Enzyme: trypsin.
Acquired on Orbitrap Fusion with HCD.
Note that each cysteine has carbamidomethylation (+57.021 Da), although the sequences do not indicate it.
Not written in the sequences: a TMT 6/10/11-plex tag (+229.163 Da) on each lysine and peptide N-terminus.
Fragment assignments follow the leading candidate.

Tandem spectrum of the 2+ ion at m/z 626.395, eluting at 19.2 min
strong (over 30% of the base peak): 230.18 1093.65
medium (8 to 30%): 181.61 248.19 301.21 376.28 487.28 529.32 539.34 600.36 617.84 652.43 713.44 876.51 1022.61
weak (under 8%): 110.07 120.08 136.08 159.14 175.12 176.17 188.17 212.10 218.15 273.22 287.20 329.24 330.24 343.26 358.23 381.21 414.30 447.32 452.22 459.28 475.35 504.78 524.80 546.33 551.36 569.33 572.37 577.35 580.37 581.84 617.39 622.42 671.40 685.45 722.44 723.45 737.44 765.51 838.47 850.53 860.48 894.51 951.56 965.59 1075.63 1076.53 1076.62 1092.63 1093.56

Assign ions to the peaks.
376.28 = y1 +K, 539.34 = y2 +Y, 652.43 = y3 +L, 765.51 = y4 +L, 965.59 = y6 +AE, 287.20 = b1 +G, 358.23 = b2 +A, 487.28 = b3 +E, 600.36 = b4 +L, 713.44 = b5 +L, 876.51 = b6 +Y, 330.24 = a2, 459.28 = a3, 572.37 = a4, 685.45 = a5, 617.39 = parent-H2O^2+, 136.08 = imm(Y)

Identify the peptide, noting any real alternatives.
1. GAELLYK	0.99